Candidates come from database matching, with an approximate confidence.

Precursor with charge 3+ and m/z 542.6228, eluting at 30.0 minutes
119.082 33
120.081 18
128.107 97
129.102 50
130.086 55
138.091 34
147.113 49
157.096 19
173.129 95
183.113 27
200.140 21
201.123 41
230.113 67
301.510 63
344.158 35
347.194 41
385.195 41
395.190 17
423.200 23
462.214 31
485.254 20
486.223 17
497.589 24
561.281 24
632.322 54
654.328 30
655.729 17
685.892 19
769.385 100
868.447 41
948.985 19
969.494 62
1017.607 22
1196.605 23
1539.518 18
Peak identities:
m/z 147.113: y1 +K
m/z 347.194: y3 +AE
m/z 462.214: y4 +D
m/z 561.281: y5 +V
m/z 632.322: y6 +A
m/z 769.385: y7 +H
m/z 385.195: y7 2+
m/z 868.447: y8 +V
m/z 969.494: y9 +T
m/z 485.254: y9 2+
m/z 1196.605: y11 +NL
m/z 201.123: b2 +VT
m/z 129.102: y1-H2O
m/z 130.086: y1-NH3
m/z 654.328: y12-NH3 2+
m/z 183.113: b2-H2O
m/z 173.129: a2
m/z 230.113: int TQ
m/z 344.158: int TQN
m/z 423.200: int HAVD
Rank 1: VTTQNLTVHAVDAEK
How sure: 99%
Competing matches: none
PTMs: none | Formula: C69H116N20O25 | Theoretical neutral mass: 1624.8420 Da | Mass error: +2.8 ppm | Matched intensity: 67% | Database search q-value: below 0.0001 | Organism: Streptomyces peucetius | Stretches of unproven order: V1-T2, T3-Q4, N5-L6, A13-E14

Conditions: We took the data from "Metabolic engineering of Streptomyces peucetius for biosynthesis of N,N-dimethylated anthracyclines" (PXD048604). Sample: Streptomyces peucetius subsp. caesius. The enzyme used for digestion was trypsin. MS instrument: Q Exactive HF | fragmentation: HCD.